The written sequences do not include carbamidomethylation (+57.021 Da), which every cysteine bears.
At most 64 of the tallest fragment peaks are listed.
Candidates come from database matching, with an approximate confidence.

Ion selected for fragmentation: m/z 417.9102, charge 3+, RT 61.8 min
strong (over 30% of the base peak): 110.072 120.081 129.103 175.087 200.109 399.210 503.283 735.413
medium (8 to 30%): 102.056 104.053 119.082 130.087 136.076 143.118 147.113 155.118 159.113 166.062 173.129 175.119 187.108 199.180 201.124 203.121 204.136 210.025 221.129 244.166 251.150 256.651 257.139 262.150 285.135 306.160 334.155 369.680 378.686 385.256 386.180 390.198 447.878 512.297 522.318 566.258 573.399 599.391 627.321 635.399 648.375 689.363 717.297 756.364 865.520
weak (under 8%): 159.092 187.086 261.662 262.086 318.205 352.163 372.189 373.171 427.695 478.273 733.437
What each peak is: 147.113 y1 +K, 865.520 y7, 129.103 y1-18, 130.087 y1-17, 203.121 a2, 104.053 M immonium, 136.076 Y immonium
Proposed peptide: VMGVNSYILKK
Probability correct: 0.60
Not ruled out: anything else (confidence 0.40)

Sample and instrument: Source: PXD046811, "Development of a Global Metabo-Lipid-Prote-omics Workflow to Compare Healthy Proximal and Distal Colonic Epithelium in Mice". The sample comes from Mus musculus. The sample: genotype: wild type; health: healthy. The peptides come from proteins digested with trypsin. These are HCD spectra acquired on Q Exactive HF-X.